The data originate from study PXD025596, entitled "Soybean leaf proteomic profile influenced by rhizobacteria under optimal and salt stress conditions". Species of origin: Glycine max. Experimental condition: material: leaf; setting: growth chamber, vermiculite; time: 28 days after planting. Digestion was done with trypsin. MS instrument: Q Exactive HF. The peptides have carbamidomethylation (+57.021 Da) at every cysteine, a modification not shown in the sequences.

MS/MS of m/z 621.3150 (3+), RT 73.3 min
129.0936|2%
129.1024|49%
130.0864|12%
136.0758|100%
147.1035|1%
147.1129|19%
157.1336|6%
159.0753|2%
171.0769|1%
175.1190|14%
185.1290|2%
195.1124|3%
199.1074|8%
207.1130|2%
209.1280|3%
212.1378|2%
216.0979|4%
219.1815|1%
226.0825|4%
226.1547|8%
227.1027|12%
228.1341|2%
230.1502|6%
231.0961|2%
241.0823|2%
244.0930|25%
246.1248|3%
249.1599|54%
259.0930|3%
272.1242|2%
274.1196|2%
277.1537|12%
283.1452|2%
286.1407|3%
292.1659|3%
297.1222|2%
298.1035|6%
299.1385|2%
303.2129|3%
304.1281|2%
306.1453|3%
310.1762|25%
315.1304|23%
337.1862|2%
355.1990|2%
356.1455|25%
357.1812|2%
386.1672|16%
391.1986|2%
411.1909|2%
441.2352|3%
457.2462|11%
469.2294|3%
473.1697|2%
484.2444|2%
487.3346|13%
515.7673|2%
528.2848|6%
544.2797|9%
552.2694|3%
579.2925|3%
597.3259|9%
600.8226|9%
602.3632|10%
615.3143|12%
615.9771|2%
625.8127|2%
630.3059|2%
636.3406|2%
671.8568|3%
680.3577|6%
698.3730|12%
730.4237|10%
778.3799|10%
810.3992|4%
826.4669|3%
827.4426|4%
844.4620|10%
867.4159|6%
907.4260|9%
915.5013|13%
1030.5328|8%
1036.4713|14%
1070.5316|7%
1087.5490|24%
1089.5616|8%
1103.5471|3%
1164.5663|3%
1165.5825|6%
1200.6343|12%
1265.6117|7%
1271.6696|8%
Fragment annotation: 175.1190 = y1 | 303.2129 = y2 | 487.3346 = y4 | 602.3632 = y5 | 730.4237 = y6 | 844.4620 = y7 | 915.5013 = y8 | 1030.5328 = y9 | 515.7673 = y9++ | 1087.5490 = y10 | 544.2797 = y10++ | 1200.6343 = y11 | 600.8226 = y11++ | 1271.6696 = y12 | 636.3406 = y12++ | 671.8568 = y13++ | 277.1537 = b2 | 391.1986 = b3 | 827.4426 = y7-NH3 | 1070.5316 = y10-NH3 | 249.1599 = a2 | 615.3143 = prec-H2O+++ | 157.1336 = internal-AL-CO | 185.1290 = internal-AL | 216.0979 = internal-NE-CO | 226.0825 = internal-NE-H2O | 228.1341 = internal-LN | 244.0930 = internal-NE | 272.1242 = internal-EAA | 286.1407 = internal-LGD | 297.1222 = internal-NEA-H2O | 315.1304 = internal-NEA | 386.1672 = internal-NEAA | 136.0758 = immonium Y
Peptide: YLNEAALGDANQDAIKR - 0.90 or KPEEITKEEYSAFYK - 0.05
Modified residues: none; Molecular formula: C79H128N24O28; Calculated mass: 1860.9330 Da; Precursor mass error: -5.3 ppm; Matched intensity: 55%; Cleavages seen: 14 of 16; Measured neutral mass: 1860.923 Da